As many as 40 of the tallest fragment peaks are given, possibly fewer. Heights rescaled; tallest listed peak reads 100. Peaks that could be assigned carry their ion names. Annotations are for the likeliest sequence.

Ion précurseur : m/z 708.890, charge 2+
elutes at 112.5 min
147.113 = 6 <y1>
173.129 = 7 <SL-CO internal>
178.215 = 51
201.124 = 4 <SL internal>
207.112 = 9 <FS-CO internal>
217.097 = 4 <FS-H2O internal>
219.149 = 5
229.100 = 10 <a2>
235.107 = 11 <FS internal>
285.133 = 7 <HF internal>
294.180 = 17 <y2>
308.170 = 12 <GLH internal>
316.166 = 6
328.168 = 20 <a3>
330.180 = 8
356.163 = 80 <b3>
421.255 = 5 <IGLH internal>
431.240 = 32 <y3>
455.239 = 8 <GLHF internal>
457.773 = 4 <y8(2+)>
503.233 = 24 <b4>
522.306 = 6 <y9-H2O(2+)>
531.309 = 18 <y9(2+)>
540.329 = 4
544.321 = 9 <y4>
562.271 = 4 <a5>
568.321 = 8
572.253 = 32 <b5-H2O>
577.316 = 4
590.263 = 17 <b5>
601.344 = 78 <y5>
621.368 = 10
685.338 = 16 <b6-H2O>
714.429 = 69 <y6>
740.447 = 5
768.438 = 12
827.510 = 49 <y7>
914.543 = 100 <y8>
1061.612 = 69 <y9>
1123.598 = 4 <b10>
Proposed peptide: C(pyrocam)LVFSLIGLHFK, probability 65%

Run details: Sample species: Homo sapiens. Sample conditions: strain: HEK293T; material: cells; genotype: mysterin RING finger and RZ finger mutant (H4014N/H4509A) overexpression; extract: K-ε-GG ubiquitin remnant peptide enrichment. The digesting enzyme was trypsin. Mass spectrometer: Orbitrap Fusion Lumos. Fragmentation method: HCD.